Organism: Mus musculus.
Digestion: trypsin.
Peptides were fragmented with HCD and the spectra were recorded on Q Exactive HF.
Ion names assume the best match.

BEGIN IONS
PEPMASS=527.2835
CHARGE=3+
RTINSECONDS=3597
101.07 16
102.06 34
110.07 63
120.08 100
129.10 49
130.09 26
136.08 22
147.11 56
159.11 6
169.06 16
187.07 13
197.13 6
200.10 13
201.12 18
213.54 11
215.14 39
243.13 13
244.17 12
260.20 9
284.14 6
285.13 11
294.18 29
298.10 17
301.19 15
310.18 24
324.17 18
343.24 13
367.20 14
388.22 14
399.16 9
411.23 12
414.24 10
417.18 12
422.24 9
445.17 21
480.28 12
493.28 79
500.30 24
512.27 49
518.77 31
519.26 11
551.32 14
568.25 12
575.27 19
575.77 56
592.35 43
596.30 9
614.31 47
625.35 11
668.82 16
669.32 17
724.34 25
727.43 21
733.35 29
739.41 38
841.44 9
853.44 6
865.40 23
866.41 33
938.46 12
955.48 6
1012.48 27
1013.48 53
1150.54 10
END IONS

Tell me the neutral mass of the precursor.
1578.829 Da, the result of (m/z minus 1.00728) times 3.

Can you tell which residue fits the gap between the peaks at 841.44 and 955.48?
A difference of 114.04 is observed; it matches asparagine (N), residue mass 114.04.

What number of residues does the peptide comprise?
13 residues.

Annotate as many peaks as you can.
- y1 +K, 147.11
- y2 +Y, 310.18
- y3 +T, 411.23
- y4 +T, 512.27
- y5 +I, 625.35
- y7 +NN, 853.44
- b5, 614.31
- b7 +IN, 841.44
- b8 +N, 955.48
- y1-H2O, 129.10
- y1-NH3, 130.09
- b2-H2O^2, 120.08
- b5-H2O, 596.30
- b8-NH3, 938.46
- imm. Q, 101.07
- imm. E, 102.06
- imm. Y, 136.08

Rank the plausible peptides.
  KQELDINNITTYK: near certain, 99%

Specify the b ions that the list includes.
b5, b7 and b8.

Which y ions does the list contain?
y1, y2, y3, y4, y5 and y7.